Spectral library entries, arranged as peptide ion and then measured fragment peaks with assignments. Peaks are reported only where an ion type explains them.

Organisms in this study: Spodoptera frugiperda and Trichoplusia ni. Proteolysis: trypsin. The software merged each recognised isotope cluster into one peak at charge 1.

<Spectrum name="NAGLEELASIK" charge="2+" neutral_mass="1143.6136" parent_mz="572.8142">
<mz_array>129.102 130.087 147.113 158.093 169.061 171.113 186.088 201.124 243.109 243.133 259.093 260.198 347.227 418.267 531.351 660.390 771.416 789.438 902.526 941.541 959.542</mz_array>
<intensity_array>21 13 75 491 20 15 435 77 188 35 20 63 130 117 81 201 78 556 196 22 999</intensity_array>
<annotation>"y1-H2O" "y1-NH3" "y1" "a2" "b2-NH3" "int. GL" "b2" "int. SI" "b3" "int. LE" "int. EE" "y2" "y3" "y4" "y5" "y6" "y7-H2O" "y7" "y8" "y9-H2O" "y9"</annotation>
</Spectrum>
Assignment confidence: 0.99

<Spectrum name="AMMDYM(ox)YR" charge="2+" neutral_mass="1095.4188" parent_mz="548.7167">
<mz_array>136.076 175.090 175.119 203.085 584.285 648.278 699.309 763.305 830.346 894.349</mz_array>
<intensity_array>120 868 247 300 252 341 293 734 999 895</intensity_array>
<annotation>"Y immonium" "a2" "y1" "b2" "y4-CH4SO" "y4" "y5-CH4SO" "y5" "y6-CH4SO" "y6"</annotation>
</Spectrum>
Assignment confidence: 0.99

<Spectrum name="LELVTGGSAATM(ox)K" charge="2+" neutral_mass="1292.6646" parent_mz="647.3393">
<mz_array>129.102 147.113 185.165 213.161 215.139 243.134 356.220 395.197 674.350 738.349 775.394 839.397 938.452 1051.546</mz_array>
<intensity_array>101 68 99 81 225 906 384 88 95 351 492 999 263 109</intensity_array>
<annotation>"y1-H2O" "y1" "int. LV-CO" "int. LV" "a2" "b2" "b3" "y3" "y8-CH4SO" "y8" "y9-CH4SO" "y9" "y10" "y11"</annotation>
</Spectrum>
Assignment confidence: 0.99

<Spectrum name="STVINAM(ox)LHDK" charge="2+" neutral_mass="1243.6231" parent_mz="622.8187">
<mz_array>129.103 147.113 171.077 189.087 228.134 270.146 288.151 666.360 844.395 957.479</mz_array>
<intensity_array>145 330 179 233 220 940 160 182 999 960</intensity_array>
<annotation>"y1-H2O" "y1" "b2-H2O" "b2" "int. IN" "b3-H2O" "b3" "y6-CH4SO" "y7" "y8"</annotation>
</Spectrum>
Assignment confidence: 0.99

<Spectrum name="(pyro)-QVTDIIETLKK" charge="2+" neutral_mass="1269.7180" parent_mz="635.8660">
<mz_array>129.103 130.087 147.113 183.113 189.087 199.072 199.181 201.124 211.108 217.082 227.176 229.119 242.187 243.134 257.198 275.208 284.161 294.145 312.156 326.171 330.167 343.235 344.182 388.292 399.189 409.172 427.183 457.266 472.278 489.341 512.272 540.267 600.372 618.383 653.352 713.456 731.467 826.538 844.552 941.572 959.579 1042.616 1060.627 1270.728</mz_array>
<intensity_array>118 36 78 114 25 39 20 71 70 187 16 19 43 22 21 143 33 52 152 59 45 23 71 62 21 180 525 44 13 192 171 216 95 479 70 47 999 16 416 16 388 48 297 534</intensity_array>
<annotation>"y1-H2O" "y1-NH3" "y1" "a2" "int. TD-CO" "int. TD-H2O" "int. II-CO" "int. VT" "b2" "int. TD" "int. II" "int. DI" "int. LK" "int. IE" "y2-H2O" "y2" "a3" "b3-H2O" "b3" "int. IET-H2O" "int. TDI" "int. TLK" "int. IET" "y3" "a4" "b4-H2O" "b4" "int. IIET" "int. ETLK" "y4" "a5" "b5" "y5-H2O" "y5" "b6" "y6-H2O" "y6" "y7-H2O" "y7" "y8-H2O" "y8" "y9-H2O" "y9" "parent"</annotation>
</Spectrum>
Assignment confidence: 0.99